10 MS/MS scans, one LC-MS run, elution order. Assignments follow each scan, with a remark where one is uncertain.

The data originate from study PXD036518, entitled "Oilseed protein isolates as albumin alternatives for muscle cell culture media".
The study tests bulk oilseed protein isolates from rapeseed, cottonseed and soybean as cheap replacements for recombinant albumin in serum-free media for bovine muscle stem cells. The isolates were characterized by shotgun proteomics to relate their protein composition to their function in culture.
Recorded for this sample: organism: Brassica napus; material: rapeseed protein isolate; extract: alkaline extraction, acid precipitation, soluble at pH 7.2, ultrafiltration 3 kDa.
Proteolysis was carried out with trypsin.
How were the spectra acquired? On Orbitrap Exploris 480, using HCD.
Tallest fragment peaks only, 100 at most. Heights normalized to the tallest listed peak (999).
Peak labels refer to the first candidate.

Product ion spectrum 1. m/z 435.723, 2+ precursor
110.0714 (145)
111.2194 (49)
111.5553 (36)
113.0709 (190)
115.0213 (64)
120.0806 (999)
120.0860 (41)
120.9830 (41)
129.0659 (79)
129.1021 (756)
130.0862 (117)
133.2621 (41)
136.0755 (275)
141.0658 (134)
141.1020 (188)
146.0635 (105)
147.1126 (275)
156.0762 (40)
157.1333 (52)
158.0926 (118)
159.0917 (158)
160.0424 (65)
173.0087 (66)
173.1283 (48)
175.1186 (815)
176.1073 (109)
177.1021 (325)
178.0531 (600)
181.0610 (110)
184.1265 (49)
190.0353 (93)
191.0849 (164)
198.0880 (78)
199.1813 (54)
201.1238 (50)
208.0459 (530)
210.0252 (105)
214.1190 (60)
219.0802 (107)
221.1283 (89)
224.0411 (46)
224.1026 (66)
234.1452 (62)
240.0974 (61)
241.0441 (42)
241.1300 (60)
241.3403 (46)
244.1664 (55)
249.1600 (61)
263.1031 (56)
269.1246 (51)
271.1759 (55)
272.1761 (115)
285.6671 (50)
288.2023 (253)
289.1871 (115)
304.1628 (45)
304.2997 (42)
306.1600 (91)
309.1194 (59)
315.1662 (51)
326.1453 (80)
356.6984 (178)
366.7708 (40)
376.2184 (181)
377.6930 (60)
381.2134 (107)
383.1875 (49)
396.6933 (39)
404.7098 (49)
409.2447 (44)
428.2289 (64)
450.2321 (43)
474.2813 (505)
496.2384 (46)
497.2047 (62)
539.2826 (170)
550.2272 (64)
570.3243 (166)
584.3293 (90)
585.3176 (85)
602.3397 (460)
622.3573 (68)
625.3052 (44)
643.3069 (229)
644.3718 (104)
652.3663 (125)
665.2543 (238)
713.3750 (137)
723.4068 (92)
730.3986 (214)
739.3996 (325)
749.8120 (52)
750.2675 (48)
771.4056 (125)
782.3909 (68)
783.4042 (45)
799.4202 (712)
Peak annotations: 147.1126 y1 +K, 289.1871 y3 +AA, 376.2184 y4 +S, 539.2826 y5 +Y, 652.3663 y6 +L, 739.3996 y7 +S, 219.0802 b2 +MS, 129.1021 y1-H2O, 130.0862 y1-NH3, 201.1238 y2-NH3, 271.1759 y3-H2O, 191.0849 a2, 136.0755 Y immonium
Plausible peptides: {"MSLYSAAK": 0.85}
Mods: none
Elemental formula: C38H63N9O12S
Order not shown by the fragments: none

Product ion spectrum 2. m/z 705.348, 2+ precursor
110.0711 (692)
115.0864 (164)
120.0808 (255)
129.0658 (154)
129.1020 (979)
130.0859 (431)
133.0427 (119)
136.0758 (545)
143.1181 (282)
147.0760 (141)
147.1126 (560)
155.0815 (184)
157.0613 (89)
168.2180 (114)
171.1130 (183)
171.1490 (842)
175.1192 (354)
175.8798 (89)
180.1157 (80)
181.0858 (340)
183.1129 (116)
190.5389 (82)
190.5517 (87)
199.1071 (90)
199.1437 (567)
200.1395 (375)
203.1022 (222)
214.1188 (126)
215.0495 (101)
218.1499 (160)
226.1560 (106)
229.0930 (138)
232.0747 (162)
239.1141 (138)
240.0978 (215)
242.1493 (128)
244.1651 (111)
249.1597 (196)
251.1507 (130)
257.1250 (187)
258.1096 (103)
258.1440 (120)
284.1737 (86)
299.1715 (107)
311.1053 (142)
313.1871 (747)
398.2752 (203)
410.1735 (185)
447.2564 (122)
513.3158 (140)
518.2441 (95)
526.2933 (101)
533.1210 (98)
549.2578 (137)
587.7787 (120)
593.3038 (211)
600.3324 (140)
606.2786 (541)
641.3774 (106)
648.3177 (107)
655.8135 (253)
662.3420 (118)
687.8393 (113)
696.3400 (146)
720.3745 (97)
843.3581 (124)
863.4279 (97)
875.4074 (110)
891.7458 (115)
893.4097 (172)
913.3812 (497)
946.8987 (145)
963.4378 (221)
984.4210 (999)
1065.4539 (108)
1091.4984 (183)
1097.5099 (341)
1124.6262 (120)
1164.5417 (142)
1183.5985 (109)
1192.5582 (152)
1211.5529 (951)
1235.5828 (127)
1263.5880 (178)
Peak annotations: 147.1126 y1 +K, 218.1499 y2 +A, 447.2564 y4 +QT, 913.3812 y8, 984.4210 y9 +A, 1097.5099 y10 +I, 549.2578 y10^2, 1211.5529 y11 +N, 606.2786 y11^2, 655.8135 y12^2 +V, 199.1437 b2 +VV, 313.1871 b3 +N, 963.4378 b9, 1091.4984 b10 +Q, 1263.5880 b12 +TA, 129.1020 y1-H2O, 130.0859 y1-NH3, 200.1395 y2-H2O, 171.1490 a2, 1235.5828 a12, 696.3400 p-H2O^2, 214.1188 VN internal, 299.1715 NIA internal
Plausible peptides: {"VVNIAAEEDQTAK with a sodium ion in place of a proton (+21.982 Da); the site is not settled": 0.90}

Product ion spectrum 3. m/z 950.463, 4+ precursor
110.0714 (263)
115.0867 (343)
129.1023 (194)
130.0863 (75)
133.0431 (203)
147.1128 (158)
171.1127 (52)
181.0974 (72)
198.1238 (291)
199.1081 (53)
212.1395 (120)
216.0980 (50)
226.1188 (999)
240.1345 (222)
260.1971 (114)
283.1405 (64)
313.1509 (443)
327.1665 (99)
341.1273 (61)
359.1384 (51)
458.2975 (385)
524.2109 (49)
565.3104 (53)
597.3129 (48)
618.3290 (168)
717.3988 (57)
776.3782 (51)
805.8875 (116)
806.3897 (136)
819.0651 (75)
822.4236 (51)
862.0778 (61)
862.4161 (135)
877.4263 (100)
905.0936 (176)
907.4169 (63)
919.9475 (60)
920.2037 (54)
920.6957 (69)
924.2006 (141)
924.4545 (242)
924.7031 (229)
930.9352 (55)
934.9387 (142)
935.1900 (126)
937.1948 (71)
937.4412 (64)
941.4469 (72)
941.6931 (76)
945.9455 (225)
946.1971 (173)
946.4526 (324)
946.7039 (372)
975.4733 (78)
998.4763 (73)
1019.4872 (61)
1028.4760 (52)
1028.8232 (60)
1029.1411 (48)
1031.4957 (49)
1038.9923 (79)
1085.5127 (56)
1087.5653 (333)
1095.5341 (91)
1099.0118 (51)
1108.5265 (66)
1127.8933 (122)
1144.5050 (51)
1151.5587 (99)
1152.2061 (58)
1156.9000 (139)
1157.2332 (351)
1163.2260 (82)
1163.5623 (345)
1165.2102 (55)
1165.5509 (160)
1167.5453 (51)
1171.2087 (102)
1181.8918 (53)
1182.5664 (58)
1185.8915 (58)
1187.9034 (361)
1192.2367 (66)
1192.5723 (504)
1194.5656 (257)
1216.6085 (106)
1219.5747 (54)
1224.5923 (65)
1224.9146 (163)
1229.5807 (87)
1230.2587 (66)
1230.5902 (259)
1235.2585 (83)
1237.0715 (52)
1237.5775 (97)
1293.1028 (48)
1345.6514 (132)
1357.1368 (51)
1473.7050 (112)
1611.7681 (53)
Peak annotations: 147.1128 y1 +K, 260.1971 y2 +L, 458.2975 y4 +PT, 618.3290 y5 +C[Carbamidomethyl], 717.3988 y6 +V, 877.4263 y7 +C[Carbamidomethyl], 1087.5653 y9 +PL, 1216.6085 y10 +E, 1345.6514 y11 +E, 1473.7050 y12 +Q, 805.8875 y13^2 +H, 226.1188 b2 +PQ, 313.1509 b3 +S, 822.4236 b7, 565.3104 b10^2 +PPL, 1163.5623 b19^2, 129.1023 y1-H2O, 130.0863 y1-NH3, 198.1238 a2, 946.1971 p-NH3^4, 341.1273 C[Carbamidomethyl]PT-H2O internal, 359.1384 C[Carbamidomethyl]PT internal, 524.2109 HQEE internal, 110.0714 H immonium, 133.0431 C(cam) immonium, 806.3897 y13^2 M+1, 946.4526 p-NH3^4 M+1, 946.7039 p-NH3^4 M+2
Plausible peptides: {"PQSPQQRPPLLQQC[Carbamidomethyl]C[Carbamidomethyl]NE[Methyl]LHQEEPLC[Carbamidomethyl]VC[Carbamidomethyl]PTLK": 0.80}

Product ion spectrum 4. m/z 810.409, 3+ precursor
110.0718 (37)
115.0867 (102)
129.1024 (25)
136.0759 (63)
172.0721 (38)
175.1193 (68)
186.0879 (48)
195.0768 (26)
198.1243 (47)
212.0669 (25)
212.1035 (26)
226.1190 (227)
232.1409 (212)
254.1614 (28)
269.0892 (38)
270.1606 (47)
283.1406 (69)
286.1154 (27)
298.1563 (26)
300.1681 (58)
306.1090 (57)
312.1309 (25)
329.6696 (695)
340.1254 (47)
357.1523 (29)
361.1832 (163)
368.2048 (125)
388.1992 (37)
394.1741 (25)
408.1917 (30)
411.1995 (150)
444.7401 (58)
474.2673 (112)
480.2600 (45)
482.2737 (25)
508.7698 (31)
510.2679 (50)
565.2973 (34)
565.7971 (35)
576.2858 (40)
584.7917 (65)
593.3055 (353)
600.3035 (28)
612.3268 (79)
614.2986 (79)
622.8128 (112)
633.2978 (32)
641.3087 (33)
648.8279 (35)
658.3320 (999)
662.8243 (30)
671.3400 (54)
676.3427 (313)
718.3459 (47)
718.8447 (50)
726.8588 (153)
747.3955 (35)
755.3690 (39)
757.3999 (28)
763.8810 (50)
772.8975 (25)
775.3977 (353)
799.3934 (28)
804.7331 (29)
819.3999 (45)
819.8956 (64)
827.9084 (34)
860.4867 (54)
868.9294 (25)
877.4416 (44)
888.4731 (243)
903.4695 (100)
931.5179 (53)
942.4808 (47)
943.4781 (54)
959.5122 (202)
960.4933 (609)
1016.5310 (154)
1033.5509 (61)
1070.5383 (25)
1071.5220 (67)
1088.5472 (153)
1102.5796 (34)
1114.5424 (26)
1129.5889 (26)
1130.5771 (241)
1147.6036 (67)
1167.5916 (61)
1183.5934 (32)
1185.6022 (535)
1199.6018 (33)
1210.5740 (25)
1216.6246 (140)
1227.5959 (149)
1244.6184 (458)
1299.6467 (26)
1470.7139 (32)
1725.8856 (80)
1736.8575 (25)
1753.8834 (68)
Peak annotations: 175.1193 y1 +R, 232.1409 y2 +G, 361.1832 y3 +E, 474.2673 y4 +I, 676.3427 y5 +W[Oxidation], 903.4695 y7 +QV, 960.4933 y8 +G, 1088.5472 y9 +Q, 1185.6022 y10 +P, 593.3055 y10^2, 1299.6467 y11 +N, 1470.7139 y13 +GN, 212.1035 b2 +NP, 368.2048 b3 +R, 612.3268 b5 +PF, 775.3977 b6 +Y, 388.1992 b6^2, 888.4731 b7 +L, 444.7401 b7^2, 959.5122 b8 +A, 480.2600 b8^2, 1016.5310 b9 +G, 508.7698 b9^2, 1130.5771 b10 +N, 565.7971 b10^2, 1244.6184 b11 +N, 622.8128 b11^2, 671.3400 b12^2 +P, 763.8810 b14^2 +QG, 827.9084 b15^2 +Q, 1753.8834 b16 +V, 877.4416 b16^2, 658.3320 y5-H2O, 329.6696 y5-H2O^2, 757.3999 y6-H2O, 1070.5383 y9-H2O, 1071.5220 y9-NH3, 1167.5916 y10-H2O, 584.7917 y10-NH3^2, 195.0768 b2-NH3, 298.1563 b5-NH3^2, 942.4808 b8-NH3, 1227.5959 b11-NH3, 614.2986 b11-NH3^2, 662.8243 b12-NH3^2, 726.8588 b13-NH3^2, 755.3690 b14-NH3^2, 819.3999 b15-NH3^2, 1736.8575 b16-NH3, 868.9294 b16-NH3^2, 747.3955 a6, 931.5179 a8, 1102.5796 a10, 1216.6246 a11, 1725.8856 a16, 804.7331 p-NH3^3, 172.0721 GN internal, 186.0879 QG internal, 198.1243 PQ-CO internal, 226.1190 PQ internal, 254.1614 PR internal, 283.1406 PQG internal, 286.1154 GNN internal, 357.1523 AGNN internal, 408.1917 PFY internal, 411.1995 PQGQ internal, 510.2679 PQGQV internal, 136.0759 Y immonium, 819.8956 b15-NH3^2 M+1, 943.4781 b8-NH3 M+1
Plausible peptides: {"NPRPFYLAGNNPQGQVW[Oxidation]IEGR": 0.90}
Mods: oxidation on W17
Elemental formula: C109H161N33O31
Order not shown by the fragments: N1-P2, P4-F5

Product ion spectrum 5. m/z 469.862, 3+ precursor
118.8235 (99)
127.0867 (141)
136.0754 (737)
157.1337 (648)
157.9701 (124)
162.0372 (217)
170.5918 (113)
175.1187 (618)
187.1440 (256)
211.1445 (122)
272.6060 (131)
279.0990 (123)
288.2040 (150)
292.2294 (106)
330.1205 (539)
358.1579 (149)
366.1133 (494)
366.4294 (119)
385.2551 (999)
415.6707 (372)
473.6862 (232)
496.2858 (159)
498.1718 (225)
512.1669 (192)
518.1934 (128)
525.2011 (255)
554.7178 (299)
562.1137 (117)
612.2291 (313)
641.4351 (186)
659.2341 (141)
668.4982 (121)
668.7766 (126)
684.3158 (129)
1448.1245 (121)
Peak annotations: 175.1187 y1 +R, 288.2040 y2 +L, 385.2551 y3 +P, 358.1579 y5^2 +YE[Cation:Ca], 415.6707 y6^2 +D, 554.7178 y8^2 +YD, 612.2291 y9^2 +D, 668.7766 y10^2 +L, 157.1337 a2, 211.1445 PL internal, 279.0990 DY internal, 136.0754 Y immonium
Plausible peptides: {"ALDYDDYEPLR and a calcium ion in place of two protons (+37.947 Da), position not fixed by the fragments": 0.90}

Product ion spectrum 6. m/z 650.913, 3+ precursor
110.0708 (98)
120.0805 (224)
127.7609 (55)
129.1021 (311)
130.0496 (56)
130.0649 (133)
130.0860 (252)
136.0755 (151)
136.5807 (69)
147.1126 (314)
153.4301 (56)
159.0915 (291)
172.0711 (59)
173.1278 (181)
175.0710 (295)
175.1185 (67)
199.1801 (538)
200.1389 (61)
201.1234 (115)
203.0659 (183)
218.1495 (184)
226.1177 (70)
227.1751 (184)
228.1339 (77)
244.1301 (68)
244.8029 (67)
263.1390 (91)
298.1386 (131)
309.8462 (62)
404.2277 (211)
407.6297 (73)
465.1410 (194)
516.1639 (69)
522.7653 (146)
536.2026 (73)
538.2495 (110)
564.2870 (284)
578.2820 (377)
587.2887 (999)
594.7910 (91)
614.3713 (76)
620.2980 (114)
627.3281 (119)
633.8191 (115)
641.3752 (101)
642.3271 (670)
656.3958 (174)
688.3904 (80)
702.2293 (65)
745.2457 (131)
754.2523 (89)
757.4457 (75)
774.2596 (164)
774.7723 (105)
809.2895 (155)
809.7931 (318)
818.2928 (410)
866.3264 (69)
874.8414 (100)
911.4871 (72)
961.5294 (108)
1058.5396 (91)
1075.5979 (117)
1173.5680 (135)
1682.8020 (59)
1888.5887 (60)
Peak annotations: 147.1126 y1 +K, 218.1495 y2 +A, 404.2277 y3 +W, 620.2980 y5 +TD, 774.7723 y13^2, 818.2928 y14^2 +S, 874.8414 y15^2 +L, 203.0659 b2 +DS, 129.1021 y1-H2O, 130.0860 y1-NH3, 200.1389 y2-H2O, 201.1234 y2-NH3, 809.2895 y14-H2O^2, 866.3264 y15-NH3^2, 298.1386 b3-H2O, 175.0710 a2, 159.0915 W immonium
Plausible peptides: {"DSLSGDNSDESWTDWAK with a calcium ion in place of two protons (+37.947 Da) (unlocalised)": 0.40}

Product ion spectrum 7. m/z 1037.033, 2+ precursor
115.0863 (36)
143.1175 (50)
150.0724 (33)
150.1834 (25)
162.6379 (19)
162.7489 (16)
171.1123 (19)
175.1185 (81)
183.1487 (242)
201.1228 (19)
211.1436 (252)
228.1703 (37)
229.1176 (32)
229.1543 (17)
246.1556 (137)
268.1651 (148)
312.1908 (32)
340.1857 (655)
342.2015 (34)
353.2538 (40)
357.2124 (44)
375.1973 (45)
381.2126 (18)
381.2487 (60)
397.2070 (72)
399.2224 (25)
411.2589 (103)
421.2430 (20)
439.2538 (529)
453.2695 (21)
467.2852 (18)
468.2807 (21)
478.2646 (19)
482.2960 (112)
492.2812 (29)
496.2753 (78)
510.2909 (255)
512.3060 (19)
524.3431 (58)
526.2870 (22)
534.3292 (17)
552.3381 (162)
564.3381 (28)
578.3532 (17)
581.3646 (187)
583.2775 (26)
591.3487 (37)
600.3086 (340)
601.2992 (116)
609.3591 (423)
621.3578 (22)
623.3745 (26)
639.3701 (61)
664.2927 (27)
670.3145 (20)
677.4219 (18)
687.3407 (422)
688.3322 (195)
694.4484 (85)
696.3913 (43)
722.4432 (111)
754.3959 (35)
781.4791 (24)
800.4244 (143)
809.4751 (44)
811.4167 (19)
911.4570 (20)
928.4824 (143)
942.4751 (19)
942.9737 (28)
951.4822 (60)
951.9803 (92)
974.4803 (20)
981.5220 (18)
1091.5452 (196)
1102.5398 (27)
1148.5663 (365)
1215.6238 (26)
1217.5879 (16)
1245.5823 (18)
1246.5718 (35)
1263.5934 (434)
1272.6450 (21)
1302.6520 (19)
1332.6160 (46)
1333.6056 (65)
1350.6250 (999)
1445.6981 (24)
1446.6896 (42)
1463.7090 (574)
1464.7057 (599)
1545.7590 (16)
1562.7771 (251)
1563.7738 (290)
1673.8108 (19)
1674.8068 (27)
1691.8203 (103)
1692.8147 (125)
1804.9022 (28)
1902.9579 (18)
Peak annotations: 175.1185 y1 +R, 246.1556 y2 +A, 375.1973 y3 +E, 600.3086 y5 +PQ, 687.3407 y6 +S, 800.4244 y7 +I, 928.4824 y8 +Q, 1091.5452 y9 +Y, 1148.5663 y10 +G, 1263.5934 y11 +N[Deamidated], 1350.6250 y12 +S, 1463.7090 y13 +I, 1562.7771 y14 +V, 1691.8203 y15 +E, 1804.9022 y16 +L, 951.4822 y17^2 +P, 171.1123 b2 +GL, 268.1651 b3 +P, 381.2487 b4 +L, 510.2909 b5 +E, 609.3591 b6 +V, 722.4432 b7 +I, 809.4751 b8 +S, 981.5220 b10 +N[Deamidated]G, 1272.6450 b12 +YQ, 583.2775 y5-NH3, 670.3145 y6-NH3, 911.4570 y8-NH3, 1245.5823 y11-H2O, 1246.5718 y11-NH3, 1332.6160 y12-H2O, 1333.6056 y12-NH3, 1445.6981 y13-H2O, 1446.6896 y13-NH3, 1545.7590 y14-NH3, 1673.8108 y15-H2O, 1674.8068 y15-NH3, 942.4751 y17-H2O^2, 942.9737 y17-NH3^2, 492.2812 b5-H2O, 591.3487 b6-H2O, 143.1175 a2, 353.2538 a4, 482.2960 a5, 581.3646 a6, 694.4484 a7, 781.4791 a8, 183.1487 LP-CO internal, 201.1228 IS internal, 211.1436 LP internal, 229.1176 EV internal, 340.1857 PLE internal, 342.2015 LEV internal, 439.2538 PLEV internal, 453.2695 LPLE internal, 552.3381 PLEVI internal, 639.3701 PLEVIS internal, 951.9803 y17^2 M+1, 1464.7057 y13 M+1, 1563.7738 y14 M+1, 1692.8147 y15 M+1
Plausible peptides: {"GLPLEVISN[Deamidated]GYQISPQEAR with an M+1 precursor": 0.90}
Mods: deamidation on N9
Elemental formula: C91H146N24O31
Order not shown by the fragments: G1-L2, P15-Q16

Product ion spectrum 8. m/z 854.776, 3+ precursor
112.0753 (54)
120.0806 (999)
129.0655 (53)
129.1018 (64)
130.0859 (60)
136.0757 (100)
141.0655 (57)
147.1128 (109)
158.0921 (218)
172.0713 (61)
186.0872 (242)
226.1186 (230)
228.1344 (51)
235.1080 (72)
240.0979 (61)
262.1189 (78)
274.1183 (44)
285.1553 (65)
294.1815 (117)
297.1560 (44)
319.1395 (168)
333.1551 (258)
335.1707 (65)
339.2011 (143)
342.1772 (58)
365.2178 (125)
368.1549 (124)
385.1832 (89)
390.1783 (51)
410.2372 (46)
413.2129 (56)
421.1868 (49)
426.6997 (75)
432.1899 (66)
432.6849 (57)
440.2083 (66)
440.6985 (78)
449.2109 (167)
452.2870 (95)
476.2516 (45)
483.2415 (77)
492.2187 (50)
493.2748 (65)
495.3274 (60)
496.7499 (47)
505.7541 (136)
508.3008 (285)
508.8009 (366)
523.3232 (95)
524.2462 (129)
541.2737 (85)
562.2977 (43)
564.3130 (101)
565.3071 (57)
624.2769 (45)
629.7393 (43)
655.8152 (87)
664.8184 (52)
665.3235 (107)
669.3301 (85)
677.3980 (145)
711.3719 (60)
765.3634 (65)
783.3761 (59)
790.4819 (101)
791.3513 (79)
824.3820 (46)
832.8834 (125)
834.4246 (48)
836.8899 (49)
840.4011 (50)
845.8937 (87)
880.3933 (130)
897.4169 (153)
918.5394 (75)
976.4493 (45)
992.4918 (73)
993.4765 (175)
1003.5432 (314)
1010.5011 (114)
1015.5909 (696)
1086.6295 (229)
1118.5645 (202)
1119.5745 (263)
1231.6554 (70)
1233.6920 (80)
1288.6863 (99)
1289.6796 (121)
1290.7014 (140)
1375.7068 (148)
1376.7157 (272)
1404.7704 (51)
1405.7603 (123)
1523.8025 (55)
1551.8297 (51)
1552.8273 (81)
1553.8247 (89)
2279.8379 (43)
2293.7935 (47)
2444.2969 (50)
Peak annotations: 147.1128 y1 +K, 129.0655 b2 +GA, 452.2870 b5 +ILP, 711.3719 b8 +GSD, 897.4169 b10 +AD, 1010.5011 b11 +I, 129.1018 y1-H2O, 130.0859 y1-NH3, 492.2187 y9-NH3^2, 992.4918 b11-H2O, 120.0806 F immonium
Plausible peptides: {"GAILPGSDADIIILNPNSSFEMSAK with an M+2 precursor": 0.55}

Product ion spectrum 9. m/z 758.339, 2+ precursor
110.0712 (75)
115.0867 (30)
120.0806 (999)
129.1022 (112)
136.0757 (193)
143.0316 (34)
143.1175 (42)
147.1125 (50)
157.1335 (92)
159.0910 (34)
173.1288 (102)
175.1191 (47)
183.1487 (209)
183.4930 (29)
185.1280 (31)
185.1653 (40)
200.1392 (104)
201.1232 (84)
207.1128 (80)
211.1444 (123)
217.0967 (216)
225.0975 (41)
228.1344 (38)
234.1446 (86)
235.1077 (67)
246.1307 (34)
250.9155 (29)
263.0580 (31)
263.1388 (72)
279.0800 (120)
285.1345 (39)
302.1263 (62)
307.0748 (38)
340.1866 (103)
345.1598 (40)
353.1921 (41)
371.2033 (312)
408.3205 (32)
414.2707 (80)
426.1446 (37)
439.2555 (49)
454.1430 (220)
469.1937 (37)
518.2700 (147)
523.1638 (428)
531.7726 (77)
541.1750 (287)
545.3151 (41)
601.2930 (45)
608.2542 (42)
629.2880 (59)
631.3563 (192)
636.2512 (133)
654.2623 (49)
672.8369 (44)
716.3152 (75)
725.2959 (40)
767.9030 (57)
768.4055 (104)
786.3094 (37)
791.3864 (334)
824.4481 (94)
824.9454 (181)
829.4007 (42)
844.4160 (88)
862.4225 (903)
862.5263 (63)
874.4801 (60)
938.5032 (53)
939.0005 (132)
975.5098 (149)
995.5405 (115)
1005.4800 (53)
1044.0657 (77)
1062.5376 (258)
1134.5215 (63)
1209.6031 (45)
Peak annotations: 147.1125 y1 +K, 234.1446 y2 +S, 371.2033 y3 +H, 518.2700 y4 +F, 631.3563 y5 +L, 791.3864 y6 +C[Carbamidomethyl], 862.4225 y7 +A, 975.5098 y8 +I, 1062.5376 y9 +S, 531.7726 y9^2, 1209.6031 y10 +F, 307.0748 b2 +C[Pyro-carbamidomethyl]Y, 454.1430 b3 +F, 541.1750 b4 +S, 654.2623 b5 +I, 725.2959 b6 +A, 129.1022 y1-H2O, 353.1921 y3-H2O, 844.4160 y7-H2O, 523.1638 b4-H2O, 636.2512 b5-H2O, 279.0800 a2, 426.1446 a3, 157.1335 IA-CO internal, 173.1288 SI-CO internal, 185.1280 IA internal, 201.1232 SI internal, 207.1128 FS-CO internal, 217.0967 FS-H2O internal, 225.0975 HS internal, 235.1077 FS internal, 285.1345 FH internal, 345.1598 IAC[Carbamidomethyl] internal, 110.0712 H immonium, 120.0806 F immonium, 136.0757 Y immonium
Plausible peptides: {"C[Pyro-carbamidomethyl]YFSIAC[Carbamidomethyl]LFHSK": 0.75}

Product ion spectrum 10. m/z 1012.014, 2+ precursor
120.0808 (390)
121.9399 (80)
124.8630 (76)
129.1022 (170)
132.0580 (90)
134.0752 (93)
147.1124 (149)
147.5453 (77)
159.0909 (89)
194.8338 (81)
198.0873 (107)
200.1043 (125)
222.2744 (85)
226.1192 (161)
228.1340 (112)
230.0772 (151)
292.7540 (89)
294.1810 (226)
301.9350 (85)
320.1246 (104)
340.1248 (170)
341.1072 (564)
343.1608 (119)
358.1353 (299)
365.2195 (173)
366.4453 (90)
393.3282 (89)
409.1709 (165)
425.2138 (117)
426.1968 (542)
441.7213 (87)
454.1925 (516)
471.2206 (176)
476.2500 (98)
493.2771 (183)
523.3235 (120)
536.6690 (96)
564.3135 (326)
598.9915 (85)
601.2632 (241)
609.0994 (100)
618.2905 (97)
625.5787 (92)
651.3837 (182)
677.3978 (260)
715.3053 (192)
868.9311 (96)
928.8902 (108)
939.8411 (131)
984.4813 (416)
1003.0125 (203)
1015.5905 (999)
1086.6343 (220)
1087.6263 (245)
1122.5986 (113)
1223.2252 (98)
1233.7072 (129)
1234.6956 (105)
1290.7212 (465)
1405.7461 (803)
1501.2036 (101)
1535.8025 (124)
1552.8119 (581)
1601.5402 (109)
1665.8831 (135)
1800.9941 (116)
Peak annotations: 147.1124 y1 +K, 294.1810 y2 +F, 365.2195 y3 +A, 493.2771 y4 +Q, 564.3135 y5 +A, 677.3978 y6 +L, 1015.5905 y9 +PQI, 1086.6343 y10 +A, 1233.7072 y11 +F, 1290.7212 y12 +G, 1405.7461 y13 +N[Deamidated], 1552.8119 y14 +F, 1665.8831 y15 +I, 358.1353 b3 +QN[Deamidated]N, 471.2206 b4 +I, 618.2905 b5 +F, 129.1022 y1-H2O, 476.2500 y4-NH3, 1535.8025 y14-NH3, 340.1248 b3-H2O, 341.1072 b3-NH3, 454.1925 b4-NH3, 601.2632 b5-NH3, 715.3053 b6-H2O, 1003.0125 p-H2O^2, 200.1043 AQ internal, 226.1192 PQ internal, 228.1340 NI internal, 230.0772 N[Deamidated]N internal, 320.1246 FN[Deamidated]G internal, 343.1608 N[Deamidated]NI internal, 523.3235 PQILA internal, 651.3837 PQILAQ internal, 120.0808 F immonium
Plausible peptides: {"QN[Deamidated]NIFN[Deamidated]GFAPQILAQAFK": 0.80, "QNN[Deamidated]IFN[Deamidated]GFAPQILAQAFK": 0.15}
Too few site-determining ions to place the modification firmly.